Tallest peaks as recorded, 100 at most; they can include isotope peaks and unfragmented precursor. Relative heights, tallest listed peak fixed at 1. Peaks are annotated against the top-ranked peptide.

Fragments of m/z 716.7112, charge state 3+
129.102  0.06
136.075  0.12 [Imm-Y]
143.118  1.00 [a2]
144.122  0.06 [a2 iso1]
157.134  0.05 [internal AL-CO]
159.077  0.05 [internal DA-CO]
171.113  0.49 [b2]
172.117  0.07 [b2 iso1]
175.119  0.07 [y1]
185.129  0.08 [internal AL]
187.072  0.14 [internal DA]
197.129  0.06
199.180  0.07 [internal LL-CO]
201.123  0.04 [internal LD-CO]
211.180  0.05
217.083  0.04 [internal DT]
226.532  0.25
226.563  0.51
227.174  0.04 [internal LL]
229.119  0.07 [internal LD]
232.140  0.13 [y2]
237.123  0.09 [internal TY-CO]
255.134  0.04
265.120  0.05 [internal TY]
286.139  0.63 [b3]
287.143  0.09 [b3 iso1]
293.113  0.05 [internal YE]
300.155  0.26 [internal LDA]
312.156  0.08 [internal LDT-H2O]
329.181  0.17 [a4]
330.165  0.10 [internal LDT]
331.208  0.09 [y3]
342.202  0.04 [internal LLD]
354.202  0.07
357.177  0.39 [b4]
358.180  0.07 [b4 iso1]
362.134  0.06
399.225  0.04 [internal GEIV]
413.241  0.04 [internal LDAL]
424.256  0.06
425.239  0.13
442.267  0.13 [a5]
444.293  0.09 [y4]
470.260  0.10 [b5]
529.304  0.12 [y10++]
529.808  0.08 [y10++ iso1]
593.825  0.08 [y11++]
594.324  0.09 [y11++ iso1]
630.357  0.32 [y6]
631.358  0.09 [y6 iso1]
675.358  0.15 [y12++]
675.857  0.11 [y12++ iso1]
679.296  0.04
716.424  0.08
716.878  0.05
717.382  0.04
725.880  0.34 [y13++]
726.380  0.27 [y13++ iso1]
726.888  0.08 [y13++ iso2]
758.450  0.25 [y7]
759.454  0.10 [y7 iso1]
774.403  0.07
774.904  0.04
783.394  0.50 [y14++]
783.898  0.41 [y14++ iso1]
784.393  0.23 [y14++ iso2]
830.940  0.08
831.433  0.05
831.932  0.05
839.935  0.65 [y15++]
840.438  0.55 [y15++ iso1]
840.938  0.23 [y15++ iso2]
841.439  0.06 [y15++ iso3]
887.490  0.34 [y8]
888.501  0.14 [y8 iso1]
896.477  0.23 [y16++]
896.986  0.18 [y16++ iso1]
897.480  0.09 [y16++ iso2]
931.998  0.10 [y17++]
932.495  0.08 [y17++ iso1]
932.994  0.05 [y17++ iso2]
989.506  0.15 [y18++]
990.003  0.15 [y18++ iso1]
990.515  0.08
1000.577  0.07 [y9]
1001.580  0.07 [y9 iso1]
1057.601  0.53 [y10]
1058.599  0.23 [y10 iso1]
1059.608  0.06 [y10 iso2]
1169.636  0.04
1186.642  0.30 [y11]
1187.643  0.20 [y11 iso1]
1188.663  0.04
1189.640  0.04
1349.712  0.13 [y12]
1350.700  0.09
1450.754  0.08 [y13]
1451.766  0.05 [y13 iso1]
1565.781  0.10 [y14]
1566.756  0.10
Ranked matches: {"GLDALLDTYEGLEKGEIVGR": 0.99}
Monoisotopic mass: 2147.1110 Da | Error: +0.4 ppm | Explained intensity: 86% | Cleavages seen: 17 of 19 | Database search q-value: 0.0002 | Protein: alcohol dehydrogenase (FOMPIDRAFT_1023704, S8FQI9) | Protein positions: 334-353 | Observed mass: 2147.112 Da

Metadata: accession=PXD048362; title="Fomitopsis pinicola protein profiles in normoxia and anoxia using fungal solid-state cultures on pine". The sample was obtained from Fomitopsis pinicola. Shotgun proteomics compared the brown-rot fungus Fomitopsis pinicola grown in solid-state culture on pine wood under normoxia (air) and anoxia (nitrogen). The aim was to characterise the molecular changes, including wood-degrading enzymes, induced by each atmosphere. The enzyme used for digestion was trypsin. The data come from Orbitrap Exploris 480.